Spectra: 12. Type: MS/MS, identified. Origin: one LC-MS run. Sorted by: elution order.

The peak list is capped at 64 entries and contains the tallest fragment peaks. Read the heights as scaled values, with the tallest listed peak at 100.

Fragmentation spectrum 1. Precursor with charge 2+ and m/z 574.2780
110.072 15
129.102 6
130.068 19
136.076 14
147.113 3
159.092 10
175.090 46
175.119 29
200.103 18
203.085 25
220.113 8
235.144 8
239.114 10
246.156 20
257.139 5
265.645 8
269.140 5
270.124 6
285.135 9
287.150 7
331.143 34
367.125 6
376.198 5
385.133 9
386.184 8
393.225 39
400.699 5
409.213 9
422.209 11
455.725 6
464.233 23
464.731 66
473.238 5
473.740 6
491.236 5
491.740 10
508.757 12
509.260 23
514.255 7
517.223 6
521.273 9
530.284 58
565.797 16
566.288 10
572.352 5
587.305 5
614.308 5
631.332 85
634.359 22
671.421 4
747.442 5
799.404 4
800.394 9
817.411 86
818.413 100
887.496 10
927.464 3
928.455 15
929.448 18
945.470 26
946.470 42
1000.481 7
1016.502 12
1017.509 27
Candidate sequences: {"MAQWTHFAR": "99%"}
Molecular formula: C52H74N16O12S
Share of listed intensity explained: 54%
Organism: Homo sapiens
Matched peaks: 175.119 (y1+), 246.156 (y2+), 393.225 (y3+), 530.284 (y4+), 265.645 (y4++), 631.332 (y5+), 817.411 (y6+), 409.213 (y6++), 945.470 (y7+), 473.238 (y7++), 1016.502 (y8+), 508.757 (y8++), 203.085 (b2+), 331.143 (b3+), 517.223 (b4+), 376.198 (y3-NH3+), 614.308 (y5-NH3+), 799.404 (y6-H2O+), 400.699 (y6-NH3++), 927.464 (y7-H2O+), 464.233 (y7-H2O++), 175.090 (a2+), 200.103 (int AQ), 239.114 (int TH), 257.139 (int HF-CO), 285.135 (int HF), 386.184 (int AQW), 110.072 (Imm-H), 159.092 (Imm-W)

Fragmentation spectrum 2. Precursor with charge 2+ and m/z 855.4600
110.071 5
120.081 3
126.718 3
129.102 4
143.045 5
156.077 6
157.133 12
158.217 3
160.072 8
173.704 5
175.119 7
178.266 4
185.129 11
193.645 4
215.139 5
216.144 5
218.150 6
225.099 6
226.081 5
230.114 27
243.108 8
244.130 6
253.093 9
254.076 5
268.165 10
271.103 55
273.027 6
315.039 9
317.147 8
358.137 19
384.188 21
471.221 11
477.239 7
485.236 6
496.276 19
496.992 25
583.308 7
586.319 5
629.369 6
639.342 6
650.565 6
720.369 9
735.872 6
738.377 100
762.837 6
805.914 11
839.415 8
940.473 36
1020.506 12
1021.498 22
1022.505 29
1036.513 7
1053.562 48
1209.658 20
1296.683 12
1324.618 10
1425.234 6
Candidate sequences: {"AITQSGVITTPGIIDSH": "99%"}
Molecular formula: C74H124N20O26
Share of listed intensity explained: 53%
Organism: Homo sapiens
Matched peaks: 156.077 (y1+), 243.108 (y2+), 358.137 (y3+), 471.221 (y4+), 738.377 (y7+), 940.473 (y9+), 1053.562 (y10+), 1209.658 (y12+), 1296.683 (y13+), 185.129 (b2+), 225.099 (y2-H2O+), 720.369 (y7-H2O+), 268.165 (b3-H2O+), 639.342 (b7-H2O+), 157.133 (a2+), 215.139 (int IT), 230.114 (int TQ), 244.130 (int SGV), 317.147 (int TQS), 496.276 (int PGIID), 583.308 (int PGIIDS), 110.071 (Imm-H)

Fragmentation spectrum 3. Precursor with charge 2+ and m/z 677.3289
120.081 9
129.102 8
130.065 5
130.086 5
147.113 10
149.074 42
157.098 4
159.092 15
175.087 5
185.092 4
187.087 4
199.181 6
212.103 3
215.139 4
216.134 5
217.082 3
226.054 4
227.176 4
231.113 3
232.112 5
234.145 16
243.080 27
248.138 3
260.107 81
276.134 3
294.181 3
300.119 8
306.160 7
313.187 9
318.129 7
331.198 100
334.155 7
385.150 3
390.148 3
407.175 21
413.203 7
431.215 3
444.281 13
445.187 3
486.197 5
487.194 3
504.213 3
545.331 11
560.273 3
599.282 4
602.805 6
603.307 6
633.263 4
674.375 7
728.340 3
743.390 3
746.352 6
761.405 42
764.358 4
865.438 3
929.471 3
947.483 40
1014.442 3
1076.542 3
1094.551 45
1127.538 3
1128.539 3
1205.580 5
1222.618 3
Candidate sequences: {"MQFWSETLPSK": "99%"}
Molecular formula: C62H92N14O18S
Share of listed intensity explained: 80%
Organism: Homo sapiens
Matched peaks: 147.113 (y1+), 234.145 (y2+), 331.198 (y3+), 444.281 (y4+), 545.331 (y5+), 674.375 (y6+), 761.405 (y7+), 947.483 (y8+), 1094.551 (y9+), 1222.618 (y10+), 260.107 (b2+), 407.175 (b3+), 129.102 (y1-H2O+), 130.086 (y1-NH3+), 216.134 (y2-H2O+), 313.187 (y3-H2O+), 743.390 (y7-H2O+), 929.471 (y8-H2O+), 1076.542 (y9-H2O+), 1205.580 (y10-NH3+), 602.805 (y10-H2O++), 243.080 (b2-NH3+), 390.148 (b3-NH3+), 232.112 (a2+), 157.098 (int PS-CO), 185.092 (int PS), 215.139 (int TL), 217.082 (int SE), 248.138 (int QF-CO), 276.134 (int QF), 300.119 (int SET-H2O), 306.160 (int FW-CO), 318.129 (int SET), 334.155 (int FW), 431.215 (int SETL), 504.213 (int WSET), 120.081 (Imm-F), 159.092 (Imm-W), 603.307 (y10-H2O++ M+1)

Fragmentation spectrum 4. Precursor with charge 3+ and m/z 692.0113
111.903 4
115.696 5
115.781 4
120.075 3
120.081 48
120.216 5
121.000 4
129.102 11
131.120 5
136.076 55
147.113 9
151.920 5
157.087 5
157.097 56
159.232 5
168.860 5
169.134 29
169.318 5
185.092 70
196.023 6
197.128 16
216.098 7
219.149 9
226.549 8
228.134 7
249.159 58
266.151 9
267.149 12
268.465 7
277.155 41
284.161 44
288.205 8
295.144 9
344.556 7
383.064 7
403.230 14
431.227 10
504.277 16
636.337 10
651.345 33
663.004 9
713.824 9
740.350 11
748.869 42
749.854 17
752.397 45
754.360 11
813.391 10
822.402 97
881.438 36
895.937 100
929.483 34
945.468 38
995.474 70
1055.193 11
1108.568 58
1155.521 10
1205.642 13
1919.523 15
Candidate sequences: {"SPVFFYEFQHRPSSFAK": "90%"}
Molecular formula: C100H136N24O25
Share of listed intensity explained: 53%
Organism: Homo sapiens
Matched peaks: 147.113 (y1+), 636.337 (y6+), 748.869 (y12++), 822.402 (y13++), 895.937 (y14++), 945.468 (y15++), 663.004 (y16+++), 185.092 (b2+), 284.161 (b3+), 431.227 (b4+), 129.102 (y1-H2O+), 740.350 (y12-NH3++), 813.391 (y13-H2O++), 266.151 (b3-H2O+), 157.097 (a2+), 169.134 (int PV-CO), 197.128 (int PV), 267.149 (int FF-CO), 295.144 (int FF), 120.081 (Imm-F), 136.076 (Imm-Y)

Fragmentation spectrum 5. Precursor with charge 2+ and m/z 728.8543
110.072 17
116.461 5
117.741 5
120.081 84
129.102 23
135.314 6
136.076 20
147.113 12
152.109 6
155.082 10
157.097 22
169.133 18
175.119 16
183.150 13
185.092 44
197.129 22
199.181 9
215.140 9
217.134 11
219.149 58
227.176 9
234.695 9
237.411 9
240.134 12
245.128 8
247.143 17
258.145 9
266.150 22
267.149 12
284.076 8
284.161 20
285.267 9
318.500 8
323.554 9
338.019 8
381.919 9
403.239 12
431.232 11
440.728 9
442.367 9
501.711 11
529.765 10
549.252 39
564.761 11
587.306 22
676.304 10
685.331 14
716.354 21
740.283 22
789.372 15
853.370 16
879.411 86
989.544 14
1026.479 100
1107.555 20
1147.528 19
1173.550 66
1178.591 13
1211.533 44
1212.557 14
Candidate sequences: {"SPVFFYEFQHR": "99%"}
Molecular formula: C71H93N17O17
Share of listed intensity explained: 57%
Organism: Homo sapiens
Matched peaks: 175.119 (y1+), 587.306 (y4+), 716.354 (y5+), 879.411 (y6+), 1026.479 (y7+), 1173.550 (y8+), 685.331 (y10++), 185.092 (b2+), 284.161 (b3+), 431.232 (b4+), 266.150 (b3-H2O+), 157.097 (a2+), 169.133 (int PV-CO), 197.129 (int PV), 219.149 (int VF-CO), 247.143 (int VF), 110.072 (Imm-H), 120.081 (Imm-F), 136.076 (Imm-Y)

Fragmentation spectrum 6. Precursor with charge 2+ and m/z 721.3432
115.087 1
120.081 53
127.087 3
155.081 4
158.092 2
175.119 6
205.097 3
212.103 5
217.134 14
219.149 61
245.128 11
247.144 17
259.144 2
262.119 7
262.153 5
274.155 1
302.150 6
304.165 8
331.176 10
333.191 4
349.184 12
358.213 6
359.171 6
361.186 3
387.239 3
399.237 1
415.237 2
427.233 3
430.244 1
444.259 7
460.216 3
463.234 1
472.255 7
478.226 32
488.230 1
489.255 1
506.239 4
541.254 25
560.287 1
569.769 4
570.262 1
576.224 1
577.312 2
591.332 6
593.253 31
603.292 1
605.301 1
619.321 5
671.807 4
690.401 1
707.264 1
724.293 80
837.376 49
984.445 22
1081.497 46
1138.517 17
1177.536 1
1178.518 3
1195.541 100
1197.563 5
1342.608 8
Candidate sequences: {"VFGGPFLMDESSR": "99%"}
Molecular formula: C64H96N16O20S
Share of listed intensity explained: 92%
Organism: Homo sapiens
Matched peaks: 175.119 (y1+), 262.153 (y2+), 349.184 (y3+), 478.226 (y4+), 593.253 (y5+), 724.293 (y6+), 837.376 (y7+), 984.445 (y8+), 1081.497 (y9+), 541.254 (y9++), 1138.517 (y10+), 569.769 (y10++), 1195.541 (y11+), 1342.608 (y12+), 671.807 (y12++), 247.144 (b2+), 304.165 (b3+), 361.186 (b4+), 158.092 (y1-NH3+), 331.176 (y3-H2O+), 460.216 (y4-H2O+), 576.224 (y5-NH3+), 707.264 (y6-NH3+), 1177.536 (y11-H2O+), 1178.518 (y11-NH3+), 219.149 (a2+), 333.191 (a4+), 127.087 (int GP-CO), 155.081 (int GP), 205.097 (int FG), 212.103 (int GGP), 217.134 (int PF-CO), 245.128 (int PF), 262.119 (int FGG), 302.150 (int GPF), 358.213 (int PFL), 359.171 (int FGGP), 415.237 (int GPFL), 489.255 (int PFLM), 120.081 (Imm-F)

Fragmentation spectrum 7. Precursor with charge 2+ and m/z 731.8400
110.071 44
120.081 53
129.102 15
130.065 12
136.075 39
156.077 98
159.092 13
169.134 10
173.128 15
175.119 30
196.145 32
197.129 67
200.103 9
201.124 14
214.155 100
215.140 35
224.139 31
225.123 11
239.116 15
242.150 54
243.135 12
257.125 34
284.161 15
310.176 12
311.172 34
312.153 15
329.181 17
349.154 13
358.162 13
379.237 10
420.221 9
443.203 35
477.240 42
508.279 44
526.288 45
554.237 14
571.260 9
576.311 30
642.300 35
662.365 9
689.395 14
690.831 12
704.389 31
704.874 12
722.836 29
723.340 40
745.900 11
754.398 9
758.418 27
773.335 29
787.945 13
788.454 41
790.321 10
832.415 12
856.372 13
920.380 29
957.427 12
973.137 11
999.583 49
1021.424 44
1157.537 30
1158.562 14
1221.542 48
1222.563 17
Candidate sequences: {"QLSLTM(+15.99)MAQWTH": "85%", "QLSLTMM(+15.99)AQWTH": "5%"}
Molecular formula: C63H99N17O19S2
Share of listed intensity explained: 60%
Organism: Homo sapiens
Matched peaks (first sequence): 156.077 (y1+), 257.125 (y2+), 443.203 (y3+), 571.260 (y4+), 642.300 (y5+), 773.335 (y6+), 920.380 (y7+), 1021.424 (y8+), 1221.542 (y10+), 242.150 (b2+), 329.181 (b3+), 239.116 (y2-H2O+), 554.237 (y4-NH3+), 856.372 (y7-CH4SO+), 957.427 (y8-CH4SO+), 1157.537 (y10-CH4SO+), 224.139 (b2-H2O+), 225.123 (b2-NH3+), 311.172 (b3-H2O+), 312.153 (b3-NH3+), 526.288 (b5-NH3+), 214.155 (a2+), 722.836 (prec-H2O++), 723.340 (prec-NH3++), 173.128 (int LS-CO), 197.129 (int LT-H2O), 200.103 (int AQ), 201.124 (int LS), 215.140 (int LT), 110.071 (Imm-H), 159.092 (Imm-W)

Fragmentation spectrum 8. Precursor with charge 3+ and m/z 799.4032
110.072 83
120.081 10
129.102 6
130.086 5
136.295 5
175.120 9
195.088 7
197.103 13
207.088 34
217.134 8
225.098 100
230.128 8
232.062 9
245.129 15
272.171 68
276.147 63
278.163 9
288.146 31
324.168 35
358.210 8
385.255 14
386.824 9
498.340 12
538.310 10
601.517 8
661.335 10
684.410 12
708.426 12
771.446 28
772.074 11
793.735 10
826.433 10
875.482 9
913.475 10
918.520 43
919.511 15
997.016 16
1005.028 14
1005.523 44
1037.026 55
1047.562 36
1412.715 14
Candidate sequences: {"HSVPFLM(+15.99)GVNNHEFSWLIPR": "99%"}
Molecular formula: C111H162N30O28S
Share of listed intensity explained: 68%
Organism: Homo sapiens
Matched peaks: 175.120 (y1+), 272.171 (y2+), 385.255 (y3+), 498.340 (y4+), 684.410 (y5+), 771.446 (y6+), 918.520 (y7+), 1047.562 (y8+), 1412.715 (y11+), 1037.026 (y17++), 225.098 (b2+), 324.168 (b3+), 1005.028 (y17-CH4SO++), 207.088 (b2-H2O+), 197.103 (a2+), 793.735 (prec-NH3+++), 217.134 (int PF-CO), 245.129 (int PF), 358.210 (int PFL), 661.335 (int PFLM(+15.99)GV), 110.072 (Imm-H), 120.081 (Imm-F)

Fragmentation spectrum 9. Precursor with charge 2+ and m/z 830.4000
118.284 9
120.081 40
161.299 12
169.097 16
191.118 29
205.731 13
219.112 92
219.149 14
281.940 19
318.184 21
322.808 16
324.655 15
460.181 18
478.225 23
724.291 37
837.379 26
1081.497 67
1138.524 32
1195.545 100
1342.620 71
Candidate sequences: {"AFVFGGPFLMDESSR": "99%"}
Molecular formula: C76H110N18O22S
Share of listed intensity explained: 80%
Organism: Homo sapiens
Matched peaks: 478.225 (y4+), 724.291 (y6+), 837.379 (y7+), 1081.497 (y9+), 1138.524 (y10+), 1195.545 (y11+), 1342.620 (y12+), 219.112 (b2+), 318.184 (b3+), 191.118 (a2+), 120.081 (Imm-F)

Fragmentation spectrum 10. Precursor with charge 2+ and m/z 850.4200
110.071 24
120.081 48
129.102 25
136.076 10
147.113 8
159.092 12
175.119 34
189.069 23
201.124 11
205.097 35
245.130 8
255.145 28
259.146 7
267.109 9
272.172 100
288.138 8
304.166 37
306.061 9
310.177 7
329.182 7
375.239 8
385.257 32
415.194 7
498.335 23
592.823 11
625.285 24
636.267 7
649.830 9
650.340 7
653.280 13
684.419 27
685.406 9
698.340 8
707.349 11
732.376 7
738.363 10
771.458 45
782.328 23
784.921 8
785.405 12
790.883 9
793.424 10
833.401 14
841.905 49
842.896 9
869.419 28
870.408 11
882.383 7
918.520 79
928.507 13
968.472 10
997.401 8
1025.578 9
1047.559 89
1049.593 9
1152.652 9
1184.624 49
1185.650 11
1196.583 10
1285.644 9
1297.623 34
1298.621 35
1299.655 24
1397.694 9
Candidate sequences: {"MGVNNHEFSWLIPR": "99%"}
Molecular formula: C77H114N22O20S
Share of listed intensity explained: 59%
Organism: Homo sapiens
Matched peaks: 175.119 (y1+), 272.172 (y2+), 385.257 (y3+), 498.335 (y4+), 684.419 (y5+), 771.458 (y6+), 918.520 (y7+), 1047.559 (y8+), 1184.624 (y9+), 592.823 (y9++), 649.830 (y10++), 189.069 (b2+), 288.138 (b3+), 653.280 (b6+), 782.328 (b7+), 255.145 (y2-NH3+), 698.340 (y11-NH3++), 625.285 (a6+), 841.905 (prec-NH3++), 267.109 (int HE), 110.071 (Imm-H), 120.081 (Imm-F), 159.092 (Imm-W)

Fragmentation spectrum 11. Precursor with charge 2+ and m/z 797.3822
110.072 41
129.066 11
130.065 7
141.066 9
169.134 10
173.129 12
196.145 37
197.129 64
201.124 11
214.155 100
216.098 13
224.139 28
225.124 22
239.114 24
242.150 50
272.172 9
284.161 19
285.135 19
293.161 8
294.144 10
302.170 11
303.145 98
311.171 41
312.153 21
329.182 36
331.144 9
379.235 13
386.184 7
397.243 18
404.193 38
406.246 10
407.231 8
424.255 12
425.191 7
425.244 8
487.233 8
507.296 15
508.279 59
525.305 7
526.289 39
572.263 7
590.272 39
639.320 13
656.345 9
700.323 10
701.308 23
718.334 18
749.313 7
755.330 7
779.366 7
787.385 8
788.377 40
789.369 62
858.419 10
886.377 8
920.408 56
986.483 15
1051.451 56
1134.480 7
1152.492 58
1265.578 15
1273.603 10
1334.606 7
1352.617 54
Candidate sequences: {"QLSLTMMAQWTHF": "99%"}
Molecular formula: C72H108N18O19S2
Share of listed intensity explained: 77%
Organism: Homo sapiens
Matched peaks: 303.145 (y2+), 404.193 (y3+), 590.272 (y4+), 718.334 (y5+), 789.369 (y6+), 920.408 (y7+), 1051.451 (y8+), 1152.492 (y9+), 1265.578 (y10+), 1352.617 (y11+), 242.150 (b2+), 329.182 (b3+), 285.135 (y2-H2O+), 386.184 (y3-H2O+), 572.263 (y4-H2O+), 700.323 (y5-H2O+), 701.308 (y5-NH3+), 1134.480 (y9-H2O+), 1334.606 (y11-H2O+), 224.139 (b2-H2O+), 225.124 (b2-NH3+), 311.171 (b3-H2O+), 312.153 (b3-NH3+), 424.255 (b4-H2O+), 425.244 (b4-NH3+), 525.305 (b5-H2O+), 526.289 (b5-NH3+), 656.345 (b6-H2O+), 787.385 (b7-H2O+), 858.419 (b8-H2O+), 986.483 (b9-H2O+), 1273.603 (b11-H2O+), 214.155 (a2+), 788.377 (prec-H2O++), 173.129 (int LS-CO), 201.124 (int LS), 239.114 (int TH), 284.161 (int SLT-H2O), 302.170 (int SLT), 331.144 (int MAQ), 425.191 (int WTH), 487.233 (int AQWT), 110.072 (Imm-H)

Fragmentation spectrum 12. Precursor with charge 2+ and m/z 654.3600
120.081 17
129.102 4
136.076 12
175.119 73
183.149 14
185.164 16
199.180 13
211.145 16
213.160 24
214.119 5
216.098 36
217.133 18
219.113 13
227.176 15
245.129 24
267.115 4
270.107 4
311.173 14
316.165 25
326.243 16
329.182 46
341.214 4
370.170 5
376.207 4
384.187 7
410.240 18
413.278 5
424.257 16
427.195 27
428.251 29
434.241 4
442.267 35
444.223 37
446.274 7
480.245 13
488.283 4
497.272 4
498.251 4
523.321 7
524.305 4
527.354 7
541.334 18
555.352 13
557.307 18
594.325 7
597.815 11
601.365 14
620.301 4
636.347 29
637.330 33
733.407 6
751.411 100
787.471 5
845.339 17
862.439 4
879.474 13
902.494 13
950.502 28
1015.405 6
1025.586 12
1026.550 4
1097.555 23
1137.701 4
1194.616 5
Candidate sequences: {"IPFAQPPLGPDR": "99%"}
Molecular formula: C61H94N16O16
Share of listed intensity explained: 54%
Organism: Homo sapiens
Matched peaks: 175.119 (y1+), 444.223 (y4+), 376.207 (y7++), 879.474 (y8+), 950.502 (y9+), 1097.555 (y10+), 1194.616 (y11+), 597.815 (y11++), 211.145 (b2+), 557.307 (b5+), 751.411 (b7+), 370.170 (y3-NH3+), 427.195 (y4-NH3+), 862.439 (y8-NH3+), 636.347 (b6-H2O+), 637.330 (b6-NH3+), 733.407 (b7-H2O+), 183.149 (a2+), 217.133 (int PF-CO), 219.113 (int FA), 245.129 (int PF), 270.107 (int GPD), 316.165 (int PFA), 480.245 (int PLGPD), 120.081 (Imm-F)

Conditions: The biological material was derived from Homo sapiens. For these spectra the fragmentation method was HCD.